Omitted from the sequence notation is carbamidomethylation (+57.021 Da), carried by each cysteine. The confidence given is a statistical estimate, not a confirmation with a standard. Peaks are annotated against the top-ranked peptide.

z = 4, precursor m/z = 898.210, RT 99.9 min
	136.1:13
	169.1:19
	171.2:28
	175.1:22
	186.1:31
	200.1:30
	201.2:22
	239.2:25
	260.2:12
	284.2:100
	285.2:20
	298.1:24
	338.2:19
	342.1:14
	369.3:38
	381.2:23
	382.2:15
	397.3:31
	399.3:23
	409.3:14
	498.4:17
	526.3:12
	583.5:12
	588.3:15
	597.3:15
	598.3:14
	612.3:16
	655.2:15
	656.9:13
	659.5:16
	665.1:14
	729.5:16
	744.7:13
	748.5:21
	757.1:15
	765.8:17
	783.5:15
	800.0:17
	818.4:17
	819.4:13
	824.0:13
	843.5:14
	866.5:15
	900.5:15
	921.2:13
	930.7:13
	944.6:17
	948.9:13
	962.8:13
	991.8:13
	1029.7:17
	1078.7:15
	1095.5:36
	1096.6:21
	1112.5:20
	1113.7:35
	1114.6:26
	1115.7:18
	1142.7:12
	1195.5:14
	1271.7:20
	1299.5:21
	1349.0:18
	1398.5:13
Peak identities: y1+ +R (175.1), y4+ +WVK (588.3), y6+ +DD (818.4), y8+ +NY (1095.5), y23++ (1299.5), y24++ +V (1349.0), y25++ +V (1398.5), b2+ +LG (171.2), b3+ +L (284.2), b4+ +L (397.3), a4+ (369.3), y23+++ or a9+ (866.5), Imm-Y (136.1), y8+ M+1 (1096.6)
Match: LGLLPAETVVYTGHGDTTTIGGELVNYDDWVKR (confidence 90%)
PTMs: none
Molecular formula: C161H249N41O52
Bond coverage: 10 of 32
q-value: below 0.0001
Protein match: Metallo-beta-lactamase family protein (MSMEG_4342, A0R0C8)
Location: 176-208
Protein's organism: Mycolicibacterium smegmatis
Observed mass: 3588.811 Da

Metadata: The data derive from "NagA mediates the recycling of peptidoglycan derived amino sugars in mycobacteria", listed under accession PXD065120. The material is from Mycolicibacterium smegmatis. Experimental condition: material: whole cells; medium: Middlebrook 7H9; time: mid-exponential phase (OD600 0.8); genotype: nagA deletion mutant. For digestion, trypsin was used. Tandem mass spectra were obtained on Orbitrap Fusion. Low-resolution MS/MS; allow 0.5 m/z on fragment masses.